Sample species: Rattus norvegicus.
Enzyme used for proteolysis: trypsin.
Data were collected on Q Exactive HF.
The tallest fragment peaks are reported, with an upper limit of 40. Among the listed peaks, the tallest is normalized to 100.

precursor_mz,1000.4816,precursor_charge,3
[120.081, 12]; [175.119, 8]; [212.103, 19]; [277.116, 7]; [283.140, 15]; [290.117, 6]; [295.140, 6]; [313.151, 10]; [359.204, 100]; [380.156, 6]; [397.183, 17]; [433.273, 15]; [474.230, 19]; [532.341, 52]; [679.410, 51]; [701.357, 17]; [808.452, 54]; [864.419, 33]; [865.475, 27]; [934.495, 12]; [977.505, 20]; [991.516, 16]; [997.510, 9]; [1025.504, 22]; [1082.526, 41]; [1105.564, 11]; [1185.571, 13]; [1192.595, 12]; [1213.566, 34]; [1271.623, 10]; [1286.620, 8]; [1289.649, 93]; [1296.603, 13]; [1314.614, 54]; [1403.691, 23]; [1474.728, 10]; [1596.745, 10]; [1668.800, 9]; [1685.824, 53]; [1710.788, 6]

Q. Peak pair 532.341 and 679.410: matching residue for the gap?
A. Subtraction gives 147.069, which matches the residue mass of phenylalanine (F) (147.068).

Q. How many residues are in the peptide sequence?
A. The peptide has 25 residues.

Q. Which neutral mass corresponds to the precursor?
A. First m/z − 1.00728, then × 3: 2998.423 Da.

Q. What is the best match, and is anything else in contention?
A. [TMTpro]-GAVFEGC[Carbamidomethyl]GMTPNANPSQIYNIDPSR
Match probability: 99%

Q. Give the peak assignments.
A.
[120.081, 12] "imm(F)"; [175.119, 8] "y_1"; [212.103, 19] "int PN"; [277.116, 7] "int FE"; [283.140, 15] "int PNA"; [290.117, 6] "int GMT"; [295.140, 6] "int TPN-H2O"; [313.151, 10] "int TPN"; [359.204, 100] "y_3"; [380.156, 6] "unassigned"; [397.183, 17] "int PNAN"; [433.273, 15] "b_2"; [474.230, 19] "y_4"; [532.341, 52] "b_3"; [679.410, 51] "b_4"; [701.357, 17] "y_6"; [808.452, 54] "b_5"; [864.419, 33] "y_7"; [865.475, 27] "b_6"; [934.495, 12] "unassigned"; [977.505, 20] "y_8"; [991.516, 16] "unassigned"; [997.510, 9] "a_7"; [1025.504, 22] "b_7"; [1082.526, 41] "b_8"; [1105.564, 11] "y_9"; [1185.571, 13] "a_9"; [1192.595, 12] "y_10"; [1213.566, 34] "b_9"; [1271.623, 10] "unassigned"; [1286.620, 8] "a_10"; [1289.649, 93] "y_11"; [1296.603, 13] "b_10-H2O"; [1314.614, 54] "b_10"; [1403.691, 23] "y_12"; [1474.728, 10] "y_13"; [1596.745, 10] "b_13"; [1668.800, 9] "y_15-NH3"; [1685.824, 53] "y_15"; [1710.788, 6] "b_14"